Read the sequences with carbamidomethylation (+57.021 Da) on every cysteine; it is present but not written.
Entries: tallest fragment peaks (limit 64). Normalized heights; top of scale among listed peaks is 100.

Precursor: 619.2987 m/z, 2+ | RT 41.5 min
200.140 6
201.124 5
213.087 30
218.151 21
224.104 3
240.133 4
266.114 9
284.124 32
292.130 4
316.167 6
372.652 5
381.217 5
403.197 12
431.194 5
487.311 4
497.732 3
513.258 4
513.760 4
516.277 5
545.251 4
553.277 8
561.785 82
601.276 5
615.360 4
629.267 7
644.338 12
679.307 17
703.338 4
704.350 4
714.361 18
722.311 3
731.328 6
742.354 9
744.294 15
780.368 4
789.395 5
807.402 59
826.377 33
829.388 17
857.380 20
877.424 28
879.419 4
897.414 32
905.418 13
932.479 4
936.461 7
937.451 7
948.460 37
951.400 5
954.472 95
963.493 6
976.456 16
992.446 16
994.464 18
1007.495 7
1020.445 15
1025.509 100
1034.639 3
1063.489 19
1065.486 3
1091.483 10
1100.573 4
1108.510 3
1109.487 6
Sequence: no reliable match
Measured neutral mass: 1236.583 Da

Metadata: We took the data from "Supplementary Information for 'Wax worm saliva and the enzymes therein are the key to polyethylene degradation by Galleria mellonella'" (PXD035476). The sample is from Galleria mellonella. Sample details: material: saliva; time: larva; medium: beeswax. Peptides were produced with trypsin as the protease. The data come from Q Exactive HF.